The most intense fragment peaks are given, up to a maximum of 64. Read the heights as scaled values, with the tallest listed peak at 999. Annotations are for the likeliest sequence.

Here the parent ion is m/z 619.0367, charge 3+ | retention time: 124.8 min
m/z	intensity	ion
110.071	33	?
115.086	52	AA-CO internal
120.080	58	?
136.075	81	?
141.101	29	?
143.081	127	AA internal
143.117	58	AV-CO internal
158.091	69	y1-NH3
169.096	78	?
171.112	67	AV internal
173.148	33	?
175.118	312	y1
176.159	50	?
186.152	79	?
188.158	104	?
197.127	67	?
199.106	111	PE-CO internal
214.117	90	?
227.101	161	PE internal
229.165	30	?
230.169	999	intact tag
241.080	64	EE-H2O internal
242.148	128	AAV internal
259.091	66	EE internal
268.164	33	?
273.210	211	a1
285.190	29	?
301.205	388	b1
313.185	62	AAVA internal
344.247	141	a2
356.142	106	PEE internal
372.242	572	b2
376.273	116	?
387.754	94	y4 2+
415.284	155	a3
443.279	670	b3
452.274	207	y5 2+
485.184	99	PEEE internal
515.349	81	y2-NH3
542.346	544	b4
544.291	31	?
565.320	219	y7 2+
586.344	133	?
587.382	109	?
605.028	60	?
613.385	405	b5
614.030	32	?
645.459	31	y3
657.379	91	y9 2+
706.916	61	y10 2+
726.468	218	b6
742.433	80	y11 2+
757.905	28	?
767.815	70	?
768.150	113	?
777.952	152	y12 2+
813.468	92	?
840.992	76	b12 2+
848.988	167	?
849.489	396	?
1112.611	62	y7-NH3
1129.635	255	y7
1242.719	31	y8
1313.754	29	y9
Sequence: [TMT6plex]-AAAVALPEEELK[TMT6plex]R
Match confidence: 99%
Mods: a TMT 6/10/11-plex tag on the N-terminus and a TMT 6/10/11-plex tag on K12 | Elemental formula: C77[13C]8H145N19[15N]2O24 | Calculated mass: 1854.0980 Da | Precursor mass error: -5.3 ppm | Matched intensity: 77% | Observed mass: 1854.088 Da

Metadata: The study covers Mus musculus and Rattus norvegicus. The proteins underwent trypsin digestion. Which instrument? Q Exactive HF.